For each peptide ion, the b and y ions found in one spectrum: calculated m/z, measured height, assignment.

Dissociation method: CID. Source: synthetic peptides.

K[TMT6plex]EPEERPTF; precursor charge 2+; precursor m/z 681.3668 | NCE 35
267.134,2 "y2"
364.187,6 "y3"
421.727,1 "b5^2"
487.308,77 "b2"
499.777,41 "b6^2"
502.738,4 "y8^2"
520.288,16 "y4"
548.303,3 "b7^2"
584.361,2 "b3"
598.827,12 "b8^2"
649.330,100 "y5"
713.403,61 "b4"
842.446,19 "b5"
875.426,59 "y7"
998.547,2 "b6"
1004.468,2 "y8"

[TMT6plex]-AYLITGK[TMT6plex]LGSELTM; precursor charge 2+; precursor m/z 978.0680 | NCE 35
301.207,7 "b1"
464.271,21 "b2"
577.355,34 "b3"
582.828,1 "y9^2"
603.387,14 "b7^2"
633.352,1 "y10^2"
659.929,22 "b8^2"
688.439,19 "b9^2"
689.894,4 "y11^2"
690.439,22 "b4"
731.955,22 "b10^2"
746.436,3 "y12^2"
750.370,3 "y7"
791.486,14 "b5"
796.477,100 "b11^2"
827.968,2 "y13^2"
848.508,7 "b6"
853.019,87 "b12^2"
903.542,88 "b13^2"
1107.628,4 "y8"
1164.650,18 "y9"
1205.766,7 "b7"
1265.697,26 "y10"
1318.850,6 "b8"
1375.871,2 "b9"
1378.781,12 "y11"
1462.903,1 "b10"
1491.865,7 "y12"
1654.929,4 "y13"

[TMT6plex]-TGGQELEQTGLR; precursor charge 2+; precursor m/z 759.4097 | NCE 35
288.203,1 "y2"
331.218,12 "b1"
345.224,5 "y3"
352.190,2 "y6^2"
388.239,7 "b2"
408.732,3 "y7^2"
445.261,10 "b3"
446.272,10 "y4"
565.794,2 "y10^2"
573.319,25 "b4"
574.331,61 "y5"
702.362,85 "b5"
703.373,24 "y6"
815.446,51 "b6"
816.457,65 "y7"
944.489,100 "b7"
945.500,30 "y8"
1072.547,39 "b8"
1073.559,11 "y9"
1130.580,19 "y10"
1173.595,15 "b9"
1187.601,67 "y11"
1230.616,22 "b10"
1343.700,31 "b11"

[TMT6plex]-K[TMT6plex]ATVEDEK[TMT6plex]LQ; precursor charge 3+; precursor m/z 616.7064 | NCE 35
260.160,2 "y2"
294.218,5 "b1^2"
329.736,6 "b2^2"
380.260,23 "b3^2"
429.794,15 "b4^2"
431.248,1 "y5^2"
494.316,27 "b5^2"
495.769,6 "y6^2"
545.303,9 "y7^2"
551.829,100 "b6^2"
587.428,15 "b1"
595.827,38 "y8^2"
658.465,2 "b2"
746.461,27 "y4"
759.513,6 "b3"
794.979,6 "b8^2"
851.521,23 "b9^2"
858.581,2 "b4"
861.488,13 "y5"
987.624,2 "b5"
990.531,7 "y6"
1089.599,5 "y7"
1102.651,2 "b6"
1190.647,2 "y8"
1231.693,1 "b7"
1261.684,2 "y9"

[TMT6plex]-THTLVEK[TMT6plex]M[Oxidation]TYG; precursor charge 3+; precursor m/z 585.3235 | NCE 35
234.642,2 "b2^2"
239.103,5 "y2"
285.166,23 "b3^2"
331.218,5 "b1"
340.150,5 "y3"
341.708,50 "b4^2"
391.242,45 "b5^2"
455.763,35 "b6^2"
468.277,15 "b2"
487.186,15 "y4"
536.781,35 "y7^2"
569.324,20 "b3"
634.392,100 "b7^2"
643.847,10 "y9^2"
682.409,20 "b4"
707.910,23 "b8^2"
758.434,15 "b9^2"
781.477,15 "b5"
839.966,5 "b10^2"
844.444,17 "y5"
910.520,5 "b6"
973.486,27 "y6"
1072.555,15 "y7"

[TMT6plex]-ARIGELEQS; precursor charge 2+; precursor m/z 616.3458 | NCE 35
234.108,4 "y2"
301.207,4 "b1"
314.211,2 "b4^2"
363.151,2 "y3"
378.732,36 "b5^2"
435.274,14 "b6^2"
457.308,11 "b2"
466.246,2 "y8^2"
476.235,2 "y4"
499.795,91 "b7^2"
563.825,100 "b8^2"
570.393,13 "b3"
605.278,4 "y5"
627.414,2 "b4"
756.457,13 "b5"
775.383,2 "y7"
869.541,9 "b6"
931.484,4 "y8"
998.583,28 "b7"
1126.642,1 "b8"

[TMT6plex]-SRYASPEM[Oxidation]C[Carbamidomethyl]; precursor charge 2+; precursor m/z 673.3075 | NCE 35
317.202,9 "b1"
326.084,15 "y2"
397.722,8 "b5^2"
446.248,11 "b6^2"
455.126,6 "y3"
473.303,23 "b2"
510.769,100 "b7^2"
515.210,8 "y8^2"
552.179,89 "y4"
584.287,83 "b8^2"
636.367,32 "b3"
639.211,17 "y5"
707.404,17 "b4"
794.436,43 "b5"
873.312,8 "y7"
1020.531,26 "b7"
1029.413,4 "y8"
1167.567,8 "b8"